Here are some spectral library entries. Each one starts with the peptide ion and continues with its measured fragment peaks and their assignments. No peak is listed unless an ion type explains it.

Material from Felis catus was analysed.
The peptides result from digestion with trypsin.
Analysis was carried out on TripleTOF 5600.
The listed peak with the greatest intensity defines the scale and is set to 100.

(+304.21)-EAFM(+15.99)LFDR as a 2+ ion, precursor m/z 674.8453
1348.680:100 p;
175.117:79 y1;
851.442:73 y7-CH4SO;
434.251:68 b1;
624.362:39 a3;
505.289:37 b2;
652.359:31 b3;
735.396:29 b4-CH4SO;
780.402:25 y6-CH4SO;
633.336:21 y5-CH4SO;
420.187:19 y3-NH3;
550.300:14 y4;
848.482:14 b5-CH4SO;
799.393:13 b4;
1110.575:13 b7-CH4SO;
915.442:11 y7;
273.118:11 y2-NH3;
437.214:9 y3;
406.257:9 a1;
158.090:8 y1-NH3;
912.480:7 b5;
533.266:6 y4-NH3;
290.144:6 y2;
477.295:5 a2
Match confidence: confident

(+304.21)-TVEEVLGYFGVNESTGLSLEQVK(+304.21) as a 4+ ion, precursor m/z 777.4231
763.411:100 b4;
862.479:63 b5;
1032.586:57 b7;
451.315:44 y1;
634.366:32 b3;
136.073:31 Imm-Y;
550.383:22 y2;
975.562:20 b6;
505.325:16 b2;
406.255:15 b1;
678.438:13 y3;
807.488:11 y4;
661.409:9 y3-NH3;
244.092:8 internal NE;
1195.663:7 b8;
1167.651:6 a8;
745.403:5 b4-H2O;
487.311:5 b2-H2O;
201.121:5 internal LS;
660.432:4 y3-H2O;
844.462:4 b5-H2O;
226.080:4 internal NE-H2O;
920.564:4 y5;
1399.758:4 b10;
183.111:4 internal LS-H2O;
1177.723:4 y8;
1007.617:4 y6;
259.091:4 internal EE;
789.464:4 y4-H2O;
606.373:3 a3;
205.095:3 internal FG;
271.138:3 internal GVN;
477.332:3 a2
Match confidence: confident

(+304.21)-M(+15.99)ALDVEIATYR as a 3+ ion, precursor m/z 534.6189
733.396:100 b4-H2O;
751.391:78 b4;
452.249:68 b1;
305.210:64 whole tag;
175.120:58 y1;
623.348:51 y5;
136.076:51 Imm-Y;
523.279:42 b2;
510.273:40 y4;
752.383:30 y6;
439.230:23 y3;
158.095:18 y1-NH3;
851.466:18 y7
Match confidence: confident